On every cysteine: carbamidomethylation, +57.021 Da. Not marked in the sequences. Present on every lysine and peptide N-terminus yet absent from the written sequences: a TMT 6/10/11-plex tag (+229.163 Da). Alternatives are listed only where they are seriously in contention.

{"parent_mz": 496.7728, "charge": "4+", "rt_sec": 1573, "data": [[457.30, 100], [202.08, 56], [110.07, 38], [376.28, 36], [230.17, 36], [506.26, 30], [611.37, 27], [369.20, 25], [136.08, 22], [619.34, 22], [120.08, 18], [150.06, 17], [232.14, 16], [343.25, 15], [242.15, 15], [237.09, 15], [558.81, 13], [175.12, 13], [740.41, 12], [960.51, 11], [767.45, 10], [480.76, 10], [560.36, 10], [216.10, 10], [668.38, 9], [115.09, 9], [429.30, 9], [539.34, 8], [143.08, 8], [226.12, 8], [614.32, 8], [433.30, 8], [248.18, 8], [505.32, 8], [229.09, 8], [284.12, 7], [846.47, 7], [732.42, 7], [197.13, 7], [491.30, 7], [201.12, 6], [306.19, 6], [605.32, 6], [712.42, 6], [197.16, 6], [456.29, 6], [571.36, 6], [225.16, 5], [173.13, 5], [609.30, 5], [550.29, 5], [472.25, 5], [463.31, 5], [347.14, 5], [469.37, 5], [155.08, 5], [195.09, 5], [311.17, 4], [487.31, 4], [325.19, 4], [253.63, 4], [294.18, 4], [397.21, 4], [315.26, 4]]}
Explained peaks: 175.12 y1 +R, 232.14 y2 +G, 369.20 y3 +H, 506.26 y4 +H, 253.63 y4²⁺, 619.34 y5 +L, 732.42 y6 +L, 846.47 y7 +N, 960.51 y8 +N, 480.76 y8²⁺, 558.81 y10²⁺ +GV, 343.25 b1 +L, 457.30 b2 +N, 611.37 b4 +PG, 740.41 b5 +E, 472.25 y8-NH3²⁺, 550.29 y10-NH3²⁺, 614.32 y11-NH3²⁺, 315.26 a1, 429.30 a2, 712.42 a5, 155.08 int PG, 195.09 int HG, 229.09 int NN, 284.12 int PGE, 110.07 imm(H), 230.17 cleaved tag
Assignment: LNPGEQGVNNLLHHGR
Estimated confidence: firm, 99%
Modifications: only the fixed ones; Theoretical neutral mass: 1983.0601 Da; Bonds covered: 13 of 15; Peptide ends: one end was not made by the enzyme

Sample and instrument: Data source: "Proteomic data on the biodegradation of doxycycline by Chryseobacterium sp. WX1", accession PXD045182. Sample: Chryseobacterium sp. P567. Peptides were produced with trypsin as the protease. How were the spectra acquired? On Orbitrap Exploris 480, using HCD.